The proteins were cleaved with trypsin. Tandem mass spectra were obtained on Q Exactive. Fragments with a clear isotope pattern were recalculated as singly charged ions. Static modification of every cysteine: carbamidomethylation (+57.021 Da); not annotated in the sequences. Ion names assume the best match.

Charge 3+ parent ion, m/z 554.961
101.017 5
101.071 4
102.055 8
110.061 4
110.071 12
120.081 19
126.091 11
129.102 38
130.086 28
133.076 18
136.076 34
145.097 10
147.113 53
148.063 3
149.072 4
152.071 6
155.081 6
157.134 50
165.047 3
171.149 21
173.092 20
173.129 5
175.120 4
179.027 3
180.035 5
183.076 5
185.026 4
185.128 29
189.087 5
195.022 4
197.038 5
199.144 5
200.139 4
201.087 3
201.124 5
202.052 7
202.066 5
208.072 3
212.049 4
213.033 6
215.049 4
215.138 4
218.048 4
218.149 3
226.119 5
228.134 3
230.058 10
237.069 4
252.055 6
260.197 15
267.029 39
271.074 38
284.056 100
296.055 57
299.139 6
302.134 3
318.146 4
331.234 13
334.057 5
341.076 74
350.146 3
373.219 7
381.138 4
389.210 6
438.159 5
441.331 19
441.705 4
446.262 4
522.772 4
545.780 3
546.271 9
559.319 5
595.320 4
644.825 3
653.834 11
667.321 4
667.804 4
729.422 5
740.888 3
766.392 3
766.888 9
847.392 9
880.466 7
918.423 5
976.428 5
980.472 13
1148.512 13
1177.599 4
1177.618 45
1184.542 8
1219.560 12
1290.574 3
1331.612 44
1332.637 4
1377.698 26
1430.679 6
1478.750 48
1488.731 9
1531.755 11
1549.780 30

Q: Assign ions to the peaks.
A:
- y1 +K, 147.11
- y2 +L, 260.20
- y3 +A, 331.23
- y4 +D, 446.26
- y10, 1177.62
- y11²⁺ +E, 653.83
- y12 +A, 1377.70
- y13 +T, 1478.75
- y14 +A, 1549.78
- b2 +LA, 185.13
- b12, 1332.64
- y1-H2O, 129.10
- y1-NH3, 130.09
- y11-H2O²⁺, 644.83
- y14-H2O, 1531.76
- y14-H2O²⁺, 766.39
- y14-NH3²⁺, 766.89
- a2, 157.13
- TAE internal, 302.13
- E immonium, 102.06
- Y immonium, 136.08

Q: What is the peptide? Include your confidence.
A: LATAEPSREYVDALK
Estimated probability: 99%

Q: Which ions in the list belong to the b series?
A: b2 and b12.

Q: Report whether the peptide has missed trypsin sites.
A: 1 missed, following R8.

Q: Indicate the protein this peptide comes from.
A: Uncharacterized protein wu:fc22b06 (wu:fc22b06, A0AC58IHX6), residues 448 to 462.